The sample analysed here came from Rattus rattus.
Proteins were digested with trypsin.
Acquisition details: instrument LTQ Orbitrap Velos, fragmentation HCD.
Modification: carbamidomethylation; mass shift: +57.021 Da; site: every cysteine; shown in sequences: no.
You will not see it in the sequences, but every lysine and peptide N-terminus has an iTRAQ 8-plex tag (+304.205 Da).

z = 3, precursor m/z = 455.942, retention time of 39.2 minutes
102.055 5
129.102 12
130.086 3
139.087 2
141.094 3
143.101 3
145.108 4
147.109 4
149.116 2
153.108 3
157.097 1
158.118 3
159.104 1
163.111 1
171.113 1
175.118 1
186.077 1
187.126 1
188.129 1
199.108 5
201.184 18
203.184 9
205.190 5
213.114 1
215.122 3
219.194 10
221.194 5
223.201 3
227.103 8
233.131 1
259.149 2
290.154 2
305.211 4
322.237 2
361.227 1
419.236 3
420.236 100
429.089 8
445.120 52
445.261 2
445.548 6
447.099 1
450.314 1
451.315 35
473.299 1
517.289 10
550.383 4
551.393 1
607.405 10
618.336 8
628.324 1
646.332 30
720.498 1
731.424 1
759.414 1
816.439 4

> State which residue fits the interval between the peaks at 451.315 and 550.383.
gap=99.068; residue=valine (V); residue mass=99.068

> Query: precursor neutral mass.
1364.804 Da; that is (m/z − 1.00728) times 3.

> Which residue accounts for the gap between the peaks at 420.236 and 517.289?
A residue mass of 97.053, that of proline (P), matches the observed gap of 97.053.

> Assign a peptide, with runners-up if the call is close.
#1 DPELGVK: 0.99

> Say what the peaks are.
mz,ion
420.236,b1
451.315,y1
646.332,b3
129.102,int GV-CO
607.405,y3
517.289,b2
618.336,a3
227.103,int PE
102.055,immonium E
199.108,int PE-CO
816.439,b5
550.383,y2
305.211,tag ion
171.113,int LG
157.097,int GV
759.414,b4
628.324,b3-H2O
551.393,y2 iso1
731.424,a4

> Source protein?
Elongation factor Tu, mitochondrial (Tufm, P85834, Rattus norvegicus), residues 228 to 234 (other genes whose proteins hold it: 1).

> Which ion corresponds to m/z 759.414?
For m/z 759.414, the assignment is b4: the first 4 residues (DPEL), charge 1+.

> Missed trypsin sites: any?
None.

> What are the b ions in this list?
b1, b2, b3, b4 and b5.